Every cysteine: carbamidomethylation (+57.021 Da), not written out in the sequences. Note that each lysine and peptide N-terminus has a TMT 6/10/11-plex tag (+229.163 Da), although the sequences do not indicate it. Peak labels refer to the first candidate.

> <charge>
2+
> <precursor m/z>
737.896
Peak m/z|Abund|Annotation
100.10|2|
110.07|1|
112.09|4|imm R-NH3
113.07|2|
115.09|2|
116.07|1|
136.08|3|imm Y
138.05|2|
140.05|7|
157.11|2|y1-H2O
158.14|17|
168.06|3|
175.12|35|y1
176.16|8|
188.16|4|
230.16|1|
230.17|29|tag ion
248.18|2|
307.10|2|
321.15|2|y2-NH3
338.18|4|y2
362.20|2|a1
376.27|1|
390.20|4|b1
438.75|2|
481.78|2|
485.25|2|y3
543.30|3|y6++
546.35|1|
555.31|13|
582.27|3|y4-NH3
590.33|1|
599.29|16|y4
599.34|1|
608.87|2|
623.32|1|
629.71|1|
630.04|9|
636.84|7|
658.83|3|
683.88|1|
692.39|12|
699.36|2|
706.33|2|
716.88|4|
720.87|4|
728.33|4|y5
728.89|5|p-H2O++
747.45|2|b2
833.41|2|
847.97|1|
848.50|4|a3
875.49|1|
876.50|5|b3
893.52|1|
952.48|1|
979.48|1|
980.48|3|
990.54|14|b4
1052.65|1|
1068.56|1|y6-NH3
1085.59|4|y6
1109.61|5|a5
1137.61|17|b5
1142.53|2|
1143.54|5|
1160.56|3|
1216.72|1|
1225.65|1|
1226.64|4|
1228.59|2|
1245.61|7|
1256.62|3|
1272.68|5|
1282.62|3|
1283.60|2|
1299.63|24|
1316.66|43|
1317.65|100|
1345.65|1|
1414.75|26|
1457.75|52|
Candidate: CKENFYR (confidence 99%)
Mods: only the fixed ones
Bonds covered: 6 of 6
Protein's organism: Nematostella vectensis
Neutral mass: 1473.777 Da

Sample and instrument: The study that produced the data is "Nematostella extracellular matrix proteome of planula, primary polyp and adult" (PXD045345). The sample material stems from Nematostella vectensis. The sample: material: decellularized mesoglea (extracellular matrix). Digestion protease: trypsin. Instrument | Q Exactive.